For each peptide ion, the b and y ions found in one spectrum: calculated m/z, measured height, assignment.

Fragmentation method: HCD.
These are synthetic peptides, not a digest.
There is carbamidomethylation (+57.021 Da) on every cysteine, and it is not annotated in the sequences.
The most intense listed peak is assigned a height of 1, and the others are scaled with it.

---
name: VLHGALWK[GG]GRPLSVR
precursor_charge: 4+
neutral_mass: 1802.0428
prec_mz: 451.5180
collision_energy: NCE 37
ms2:
  175.119: 0.37  # y1+
  213.160: 0.04  # b2+
  274.187: 0.04  # y2+
  286.182: 0.05  # y5++
  350.219: 0.16  # b3+
  361.219: 0.11  # y3+
  364.232: 0.02  # y6++
  392.743: 1.00  # y7++
  407.240: 0.10  # b4+
  474.303: 0.06  # y4+
  478.277: 0.41  # b5+
  513.812: 0.70  # y8++
  530.971: 0.18  # y13+++
  571.356: 0.55  # y5+
  591.361: 0.18  # b6+
  606.852: 0.45  # y9++
  663.394: 0.09  # y10++
  698.912: 0.38  # y11++
  727.423: 0.51  # y12++
  777.441: 0.02  # b7+
  852.494: 0.03  # y14++

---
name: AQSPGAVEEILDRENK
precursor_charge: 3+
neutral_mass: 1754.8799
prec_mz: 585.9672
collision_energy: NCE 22
ms2:
  200.103: 0.31  # b2+
  287.135: 0.12  # b3+
  622.828: 0.01  # y10++
  658.346: 0.01  # y11++
  686.857: 0.04  # y12++
  735.383: 0.53  # y13++
  778.899: 1.00  # y14++

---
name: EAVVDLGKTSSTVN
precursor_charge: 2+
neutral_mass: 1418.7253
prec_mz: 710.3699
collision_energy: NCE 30
ms2:
  133.061: 0.73  # y1+
  201.087: 1.00  # b2+
  232.129: 0.28  # y2+
  300.155: 0.96  # b3+
  333.177: 0.03  # y3+
  399.224: 0.17  # b4+
  420.209: 0.03  # y4+
  500.769: 0.04  # b10++
  507.241: 0.03  # y5+
  514.251: 0.13  # b5+
  608.289: 0.05  # y6+
  610.330: 0.02  # y12++
  627.335: 0.14  # b6+
  644.343: 0.03  # b13++
  684.356: 0.06  # b7+
  736.384: 0.12  # y7+
  793.405: 0.61  # y8+
  812.451: 0.02  # b8+
  906.489: 0.33  # y9+
  913.499: 0.05  # b9+
  1000.531: 0.06  # b10+
  1021.516: 0.66  # y10+
  1087.563: 0.05  # b11+
  1120.584: 0.46  # y11+
  1188.611: 0.13  # b12+
  1219.653: 0.06  # y12+
  1287.679: 0.05  # b13+

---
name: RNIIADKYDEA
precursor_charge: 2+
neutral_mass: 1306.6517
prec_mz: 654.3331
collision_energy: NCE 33
ms2:
  219.098: 0.08  # y2+
  271.151: 0.05  # b2+
  334.124: 0.08  # y3+
  384.235: 0.11  # b3+
  406.243: 0.03  # b7++
  487.775: 0.37  # b8++
  497.188: 0.03  # y4+
  497.319: 0.48  # b4+
  545.288: 0.94  # b9++
  568.357: 0.41  # b5+
  609.809: 0.34  # b10++
  625.283: 0.10  # y5+
  683.383: 1.00  # b6+
  740.310: 0.04  # y6+
  811.347: 0.04  # y7+
  811.478: 0.51  # b7+
  974.542: 0.12  # b8+
  1089.569: 0.09  # b9+